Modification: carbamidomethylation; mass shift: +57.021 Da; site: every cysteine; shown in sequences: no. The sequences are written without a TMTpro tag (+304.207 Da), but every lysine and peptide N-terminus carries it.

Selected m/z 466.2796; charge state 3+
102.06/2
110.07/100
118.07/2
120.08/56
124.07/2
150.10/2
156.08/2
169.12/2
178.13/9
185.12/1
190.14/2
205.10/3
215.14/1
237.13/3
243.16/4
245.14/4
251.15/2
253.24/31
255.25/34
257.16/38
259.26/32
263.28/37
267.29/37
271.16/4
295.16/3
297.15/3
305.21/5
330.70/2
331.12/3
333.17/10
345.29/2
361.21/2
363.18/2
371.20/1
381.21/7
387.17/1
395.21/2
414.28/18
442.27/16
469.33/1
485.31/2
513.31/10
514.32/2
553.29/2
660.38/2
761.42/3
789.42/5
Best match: HAFEIIHLL [fair]
Precursor neutral mass: 1395.817 Da
Assigned peaks: {"442.27": "b1 +H", "513.31": "b2 +A", "257.16": "b2²⁺", "660.38": "b3 +F", "330.70": "b3²⁺", "789.42": "b4 +E", "395.21": "b4²⁺", "414.28": "a1", "485.31": "a2", "761.42": "a4", "251.15": "int(IH)", "102.06": "imm E", "110.07": "imm H", "120.08": "imm F", "305.21": "cleaved tag"}

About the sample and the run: The sample under study is from Cricetulus griseus. Conditions of this sample: run type: fraction series; strain: CHO-K1 GS; material: cells; extract: tryptic peptides, high pH reversed-phase fraction; fraction: fraction 3. The proteins underwent trypsin digestion. The mass spectrometer used for acquisition was timsTOF Pro.